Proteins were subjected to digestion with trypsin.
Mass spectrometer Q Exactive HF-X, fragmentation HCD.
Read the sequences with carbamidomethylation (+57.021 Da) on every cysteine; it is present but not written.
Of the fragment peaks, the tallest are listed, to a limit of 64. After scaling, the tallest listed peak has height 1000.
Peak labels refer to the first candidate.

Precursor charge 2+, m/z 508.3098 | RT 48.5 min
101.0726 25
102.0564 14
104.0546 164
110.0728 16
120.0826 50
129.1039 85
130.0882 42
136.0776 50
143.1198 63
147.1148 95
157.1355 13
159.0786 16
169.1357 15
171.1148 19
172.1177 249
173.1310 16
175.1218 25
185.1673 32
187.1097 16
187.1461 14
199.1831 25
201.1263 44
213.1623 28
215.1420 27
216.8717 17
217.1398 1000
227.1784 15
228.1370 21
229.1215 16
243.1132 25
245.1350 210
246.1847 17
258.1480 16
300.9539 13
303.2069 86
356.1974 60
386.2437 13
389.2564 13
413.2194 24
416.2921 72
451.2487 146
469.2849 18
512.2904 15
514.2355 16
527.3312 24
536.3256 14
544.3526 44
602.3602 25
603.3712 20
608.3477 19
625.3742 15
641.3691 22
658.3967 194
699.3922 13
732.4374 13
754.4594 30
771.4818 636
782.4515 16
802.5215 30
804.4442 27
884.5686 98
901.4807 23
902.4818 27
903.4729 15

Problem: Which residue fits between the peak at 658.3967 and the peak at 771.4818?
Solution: The gap equals 113.0851 and corresponds to leucine or isoleucine (L/I), which has a residue mass of 113.0841.

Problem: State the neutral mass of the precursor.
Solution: Result 1014.605 Da; calc: (m/z − 1.00728) × 2.

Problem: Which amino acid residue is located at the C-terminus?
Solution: Lysine (K).

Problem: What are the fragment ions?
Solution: 101.0726 [immonium Q], 104.0546 [immonium M], 129.1039 [y1-H2O], 130.0882 [y1-NH3], 143.1198 [LG-CO internal], 147.1148 [y1], 171.1148 [LG internal], 199.1831 [IL-CO internal], 217.1398 [a2], 227.1784 [IL internal], 228.1370 [LN internal], 243.1132 [NQ internal], 245.1350 [b2], 246.1847 [y2], 303.2069 [y3], 356.1974 [LNQ internal], 386.2437 [y7 2+], 413.2194 [NQLG internal], 416.2921 [y4], 469.2849 [ILNQ internal], 527.3312 [y5-NH3], 544.3526 [y5], 641.3691 [y6-NH3], 658.3967 [y6], 754.4594 [y7-NH3], 771.4818 [y7], 884.5686 [y8]

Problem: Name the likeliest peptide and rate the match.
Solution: {"MILNQLGVK": "99%"}

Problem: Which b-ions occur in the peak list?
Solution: b2.

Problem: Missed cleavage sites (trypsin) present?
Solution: No site was missed.